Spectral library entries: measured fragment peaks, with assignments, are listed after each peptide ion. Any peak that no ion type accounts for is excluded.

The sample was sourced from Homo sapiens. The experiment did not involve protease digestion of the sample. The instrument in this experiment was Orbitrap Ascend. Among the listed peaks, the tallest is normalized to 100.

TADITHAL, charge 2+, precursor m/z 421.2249
110.071, 20 imm H
132.102, 2 y1
145.097, 100 a2
173.092, 17 b2
185.129, 4 y2-H2O
203.139, 3 y2
288.119, 13 b3
310.151, 10 int THA
334.189, 3 int ITH-H2O
340.198, 37 y3
352.198, 4 int ITH
423.236, 12 y4-H2O
441.246, 22 y4
467.225, 23 int DITH
502.247, 2 b5
554.330, 12 y5
651.345, 5 y6-H2O
669.357, 66 y6
722.385, 2 y7-H2O
740.396, 23 y7
Confidence: near certain